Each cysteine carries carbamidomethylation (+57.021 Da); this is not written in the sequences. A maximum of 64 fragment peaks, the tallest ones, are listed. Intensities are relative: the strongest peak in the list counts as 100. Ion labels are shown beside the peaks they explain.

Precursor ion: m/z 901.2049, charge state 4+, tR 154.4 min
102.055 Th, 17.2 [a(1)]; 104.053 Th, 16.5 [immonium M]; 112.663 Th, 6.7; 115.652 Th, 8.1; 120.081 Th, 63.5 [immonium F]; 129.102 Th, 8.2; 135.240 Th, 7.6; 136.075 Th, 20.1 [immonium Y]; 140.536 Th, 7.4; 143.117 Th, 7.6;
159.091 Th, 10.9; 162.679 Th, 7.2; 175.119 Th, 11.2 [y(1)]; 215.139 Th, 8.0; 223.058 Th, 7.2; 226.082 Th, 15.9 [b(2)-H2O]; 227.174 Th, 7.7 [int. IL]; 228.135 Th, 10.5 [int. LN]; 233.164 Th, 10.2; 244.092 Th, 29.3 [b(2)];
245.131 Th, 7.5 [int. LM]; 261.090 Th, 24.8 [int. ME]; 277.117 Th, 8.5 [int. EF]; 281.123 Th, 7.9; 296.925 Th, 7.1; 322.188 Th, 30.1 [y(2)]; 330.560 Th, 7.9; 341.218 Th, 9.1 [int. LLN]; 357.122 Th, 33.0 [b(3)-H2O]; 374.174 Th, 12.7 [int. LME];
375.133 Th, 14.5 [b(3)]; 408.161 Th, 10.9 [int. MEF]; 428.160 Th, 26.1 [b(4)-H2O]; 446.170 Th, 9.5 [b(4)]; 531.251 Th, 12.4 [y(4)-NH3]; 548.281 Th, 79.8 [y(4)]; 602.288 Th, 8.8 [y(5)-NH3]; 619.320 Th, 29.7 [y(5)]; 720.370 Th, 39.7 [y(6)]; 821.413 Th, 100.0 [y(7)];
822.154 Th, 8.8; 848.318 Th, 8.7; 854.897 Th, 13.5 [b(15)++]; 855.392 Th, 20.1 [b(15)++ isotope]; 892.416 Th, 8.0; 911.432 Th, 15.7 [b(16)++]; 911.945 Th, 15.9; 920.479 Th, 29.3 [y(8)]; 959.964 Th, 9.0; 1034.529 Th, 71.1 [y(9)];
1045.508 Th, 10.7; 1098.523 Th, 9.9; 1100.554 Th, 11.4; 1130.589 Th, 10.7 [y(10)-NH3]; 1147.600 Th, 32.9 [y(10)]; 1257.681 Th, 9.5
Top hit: ENMAYTVEGIRSDIEILMEFLLNVTTAPEFR [90%]
Theoretical neutral mass: 3600.7844 Da | Error: +1.7 ppm | Explained intensity: 81% | From protein: Cytochrome b-c1 complex subunit 2, mitochondrial (Uqcrc2, Q9DB77) | Position in protein: 117-147 | Species: Mus musculus | Measured neutral mass: 3600.790 Da | Residues whose order the peaks leave open: E1-N2, Y5-E15, L17-L21, P28-E29

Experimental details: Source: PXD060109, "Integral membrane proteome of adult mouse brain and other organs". The sample derives from Mus musculus. Conditions of this sample: genotype: wild type; material: kidney; extract: integral membrane fraction (carbonate-extracted); time: adult. Enzymatic digestion was performed using trypsin.